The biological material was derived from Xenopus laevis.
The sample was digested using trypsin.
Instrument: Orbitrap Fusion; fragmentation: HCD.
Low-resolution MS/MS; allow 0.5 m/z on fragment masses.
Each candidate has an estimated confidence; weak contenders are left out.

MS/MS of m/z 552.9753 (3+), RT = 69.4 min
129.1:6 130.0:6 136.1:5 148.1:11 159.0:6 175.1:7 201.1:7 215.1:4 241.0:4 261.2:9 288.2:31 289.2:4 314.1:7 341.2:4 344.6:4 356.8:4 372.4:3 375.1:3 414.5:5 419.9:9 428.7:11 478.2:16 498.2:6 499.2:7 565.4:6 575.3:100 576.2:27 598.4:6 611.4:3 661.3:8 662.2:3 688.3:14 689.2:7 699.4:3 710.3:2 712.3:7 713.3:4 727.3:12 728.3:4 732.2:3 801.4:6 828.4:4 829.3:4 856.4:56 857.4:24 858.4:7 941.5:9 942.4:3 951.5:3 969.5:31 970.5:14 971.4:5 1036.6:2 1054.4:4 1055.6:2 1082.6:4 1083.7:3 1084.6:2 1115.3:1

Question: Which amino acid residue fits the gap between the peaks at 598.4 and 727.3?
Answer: The separation is 128.9, consistent with glutamate (E) at residue mass 129.0.

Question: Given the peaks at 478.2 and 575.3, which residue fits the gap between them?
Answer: The observed gap, 97.1, agrees with the residue mass of proline (P), 97.1.

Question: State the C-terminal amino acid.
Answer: That is arginine (R).

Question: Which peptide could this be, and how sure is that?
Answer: QRLTVEEILPCLSR [0.99]

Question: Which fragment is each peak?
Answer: 175.1: y1, 288.2: y5^2, 375.1: y3, 419.9: b7-H2O^2, 428.7: b7^2, 478.2: y4, 499.2: b4, 575.3: y5, 576.2: y5 M+1, 598.4: b5, 688.3: y6, 689.2: y6 M+1, 699.4: a6, 710.3: b6-NH3, 727.3: b6, 728.3: b6 M+1, 801.4: y7, 856.4: b7, 857.4: b7 M+1, 941.5: a8, 969.5: b8, 970.5: b8 M+1, 1082.6: b9, 1083.7: b9 M+1

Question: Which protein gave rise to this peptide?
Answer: LOC733268 protein (LOC733268, Q4V7H4), residues 84 to 97; it is shared, with other genes numbering 1.

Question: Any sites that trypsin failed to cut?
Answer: Number missed: 1, directly after R2.

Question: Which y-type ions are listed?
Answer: y1, y3, y4, y5, y6 and y7.